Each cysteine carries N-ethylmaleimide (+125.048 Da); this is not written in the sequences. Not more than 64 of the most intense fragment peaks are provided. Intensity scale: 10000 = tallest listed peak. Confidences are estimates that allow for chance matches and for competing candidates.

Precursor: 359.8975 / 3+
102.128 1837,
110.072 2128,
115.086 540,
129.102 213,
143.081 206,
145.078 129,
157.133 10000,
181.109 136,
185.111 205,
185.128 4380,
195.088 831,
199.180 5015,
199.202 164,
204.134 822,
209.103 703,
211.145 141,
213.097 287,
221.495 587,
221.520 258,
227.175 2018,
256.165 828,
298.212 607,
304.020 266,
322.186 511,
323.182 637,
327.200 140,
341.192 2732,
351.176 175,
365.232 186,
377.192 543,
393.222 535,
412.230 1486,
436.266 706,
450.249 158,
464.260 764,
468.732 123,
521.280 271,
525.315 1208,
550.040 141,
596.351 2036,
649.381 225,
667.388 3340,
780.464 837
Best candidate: ALLLAALAHGK
Confidence in the match: very high
Modifications: none | Chemical formula: C50H88N14O12 | Explained intensity: 85% | Backbone bonds with an ion: 8 of 10 | Protein: 3-phosphoshikimate 1-carboxyvinyltransferase (aroA, P0A6D4) | Location: 28-38
Interpreted peaks: 110.072 H immonium, 115.086 internal AA-28, 129.102 y1-18, 143.081 internal AA, 157.133 a2, 181.109 internal AH-28, 185.128 b2, 195.088 internal HG, 199.180 internal LL-28, 204.134 y2, 209.103 internal AH, 227.175 internal LL, 256.165 internal LAA, 298.212 b3, 322.186 internal LAH, 323.182 y3-18, 327.200 internal AALA, 341.192 y3, 393.222 internal ALAH, 412.230 y4, 525.315 y5, 596.351 y6, 667.388 y7, 780.464 y8

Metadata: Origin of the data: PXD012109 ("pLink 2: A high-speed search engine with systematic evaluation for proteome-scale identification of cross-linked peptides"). The biological material was derived from Escherichia coli. The sample: material: periplasmic proteins; medium: M9 medium; mixed: unlabeled and 15N-labeled cells; fraction: 7. Cleavage enzyme: trypsin. Peptides were fragmented with HCD and the spectra were recorded on Q Exactive.